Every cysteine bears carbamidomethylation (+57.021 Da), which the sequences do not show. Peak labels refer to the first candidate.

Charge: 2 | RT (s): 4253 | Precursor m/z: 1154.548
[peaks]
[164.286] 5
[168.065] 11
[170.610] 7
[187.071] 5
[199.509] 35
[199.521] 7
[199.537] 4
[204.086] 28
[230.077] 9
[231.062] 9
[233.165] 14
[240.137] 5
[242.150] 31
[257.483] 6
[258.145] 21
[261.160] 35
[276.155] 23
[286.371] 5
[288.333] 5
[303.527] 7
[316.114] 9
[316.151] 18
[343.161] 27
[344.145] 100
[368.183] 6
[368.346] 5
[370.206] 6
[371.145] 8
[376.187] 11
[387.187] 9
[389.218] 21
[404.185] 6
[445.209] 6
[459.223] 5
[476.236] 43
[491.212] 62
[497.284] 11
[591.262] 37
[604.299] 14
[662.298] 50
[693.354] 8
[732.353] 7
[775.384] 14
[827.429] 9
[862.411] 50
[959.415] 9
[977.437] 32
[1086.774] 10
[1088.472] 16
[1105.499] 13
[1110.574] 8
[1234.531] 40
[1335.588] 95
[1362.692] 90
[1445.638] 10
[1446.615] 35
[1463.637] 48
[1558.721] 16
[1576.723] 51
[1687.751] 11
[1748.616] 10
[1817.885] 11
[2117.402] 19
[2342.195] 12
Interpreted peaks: y2 (276.155); y4 (476.236); y5 (591.262); y6 (662.298); y7 (775.384); y8 (862.411); y9 (977.437); y10 (1105.499); y11 (1234.531); y12 (1335.588); y13 (1463.637); y14 (1576.723); y16 (1817.885); b2 (231.062); b3 (344.145); b4 (491.212); b5 (604.299); b6 (732.353); y2-H2O (258.145); y3-H2O (387.187); y9-H2O (959.415); y10-NH3 (1088.472); y13-H2O (1445.638); y13-NH3 (1446.615); y14-H2O (1558.721); y15-NH3 (1687.751); b7-H2O (827.429); a3 (316.151); internal AD (187.071); internal LF-CO (233.165); internal LQ (242.150); internal LF (261.160); internal DAE (316.114); internal QLQ (370.206); internal DLF (376.187); internal FLQ (389.218)
Top candidate: N(+0.98)DLFLQLQTEQDSLADAEEK (near certain, 98%)
Molecular formula: C98H154N24O40; Calculated mass: 2307.0754 Da; Explained intensity: 73%; Bonds covered: 16 of 19; Residues whose order the peaks leave open: N1-D2, A17-E18, E19-K20

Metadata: The biological source of the sample is Schistosoma mansoni. Conditions of this sample: material: esophageal fragment; time: adult, 45 days after mouse infection. Cleavage enzyme: trypsin.